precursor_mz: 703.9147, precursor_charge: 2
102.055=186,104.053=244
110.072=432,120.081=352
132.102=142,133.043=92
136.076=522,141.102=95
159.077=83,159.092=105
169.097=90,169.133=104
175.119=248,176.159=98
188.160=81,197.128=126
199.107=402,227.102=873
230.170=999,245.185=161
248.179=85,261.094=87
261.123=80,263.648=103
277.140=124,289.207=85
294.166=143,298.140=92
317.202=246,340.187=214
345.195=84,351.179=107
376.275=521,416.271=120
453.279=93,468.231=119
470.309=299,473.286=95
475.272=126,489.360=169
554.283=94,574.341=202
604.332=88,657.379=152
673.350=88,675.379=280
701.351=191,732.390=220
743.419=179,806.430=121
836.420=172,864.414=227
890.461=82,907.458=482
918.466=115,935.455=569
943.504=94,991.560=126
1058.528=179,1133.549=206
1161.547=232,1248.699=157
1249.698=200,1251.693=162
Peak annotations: 376.275 -> y1 +K[TMT6plex]; 489.360 -> y2 +L; 991.560 -> y6; 317.202 -> b1 +[TMT6plex]-S; 416.271 -> b2 +V; 473.286 -> b3 +G; 604.332 -> b4 +M; 732.390 -> b5 +Q; 918.466 -> b6 +W; 289.207 -> a1; 104.053 -> immonium M; 159.092 -> immonium W; 230.170 -> whole tag
Interpretation: [TMT6plex]-SVGMQWLK[TMT6plex]
Chance of being right: 99%
Chemical formula: C59[13C]8H109N13[15N]2O15S; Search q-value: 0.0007; Termini: one end was not made by the enzyme; Order not fixed by the main ion series: none

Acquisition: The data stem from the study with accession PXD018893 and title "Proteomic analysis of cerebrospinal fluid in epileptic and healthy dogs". Sample source (organism): Canis lupus familiaris. Sample details: material: cerebrospinal fluid. Proteolytic enzyme: trypsin. The experiment used Q Exactive Plus as its mass spectrometer.